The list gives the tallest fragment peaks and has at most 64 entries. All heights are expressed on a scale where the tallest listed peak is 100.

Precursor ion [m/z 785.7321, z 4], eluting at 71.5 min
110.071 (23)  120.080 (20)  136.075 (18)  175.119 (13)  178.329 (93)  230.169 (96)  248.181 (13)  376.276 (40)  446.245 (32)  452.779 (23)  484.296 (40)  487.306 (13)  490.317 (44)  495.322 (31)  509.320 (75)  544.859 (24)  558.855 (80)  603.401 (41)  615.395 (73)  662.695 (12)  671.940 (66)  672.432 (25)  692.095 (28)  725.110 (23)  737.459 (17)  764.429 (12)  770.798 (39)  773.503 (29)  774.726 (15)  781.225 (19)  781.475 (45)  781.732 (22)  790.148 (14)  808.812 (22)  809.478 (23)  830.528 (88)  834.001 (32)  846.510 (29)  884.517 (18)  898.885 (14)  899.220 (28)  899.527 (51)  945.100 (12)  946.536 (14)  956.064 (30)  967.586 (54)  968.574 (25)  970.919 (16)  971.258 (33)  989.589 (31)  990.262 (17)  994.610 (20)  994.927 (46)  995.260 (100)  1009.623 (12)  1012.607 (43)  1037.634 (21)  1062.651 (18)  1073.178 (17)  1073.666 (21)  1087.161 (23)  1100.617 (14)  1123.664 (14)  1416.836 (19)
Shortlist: {"(tmt)-TDK(tmt)TLVLLMGK(tmt)EGVHGGLINK(tmt)": "confident"}
Modified residues: a TMT 6/10/11-plex tag on the N-terminus, a TMT 6/10/11-plex tag on K3, a TMT 6/10/11-plex tag on K11 and a TMT 6/10/11-plex tag on K21
Formula: C130[13C]16H251N31[15N]4O37S
Matched intensity: 64%
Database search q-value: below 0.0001
Protein: Profilin-1 (PFN1, P07737)
Protein positions: 106-126
Observed mass: 3138.899 Da
Stretches of unproven order: T1-D2, K3-T4, G10-E12
Fragment matches: 230.169 -> whole tag, 830.528 -> y6, 558.855 -> b6 2+, 509.320 -> b5 2+, 615.395 -> b7 2+, 671.940 -> b8 2+, 967.586 -> y7, 899.527 -> y13 2+, 781.475 -> p-NH3 4+, 490.317 -> y2, 1012.607 -> y15 2+, 603.401 -> y3, 484.296 -> y7 2+, 376.276 -> y1, 770.798 -> b15 3+, 446.245 -> b2, 834.001 -> y12 2+, 956.064 -> y14 2+, 773.503 -> y5, 846.510 -> b18 3+, 692.095 -> b13 3+, 899.220 -> y19 3+ isotope, 110.071 -> imm H, 725.110 -> b14 3+, 1087.161 -> b14 2+, 452.779 -> b4 2+, 781.732 -> p-NH3 4+ isotope, 808.812 -> b17 3+, 1037.634 -> b13 2+, 781.225 -> p-H2O 4+, 737.459 -> b9 2+, 1123.664 -> y9, 898.885 -> y19 3+, 487.306 -> K(tmt)E internal

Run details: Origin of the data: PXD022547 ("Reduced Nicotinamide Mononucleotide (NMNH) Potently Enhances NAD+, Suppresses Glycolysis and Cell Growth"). Species of origin: Homo sapiens. Experimental condition: material: cultured cells. Peptides were produced with trypsin as the protease. MS2 spectra: HCD, acquired on Orbitrap Fusion Lumos.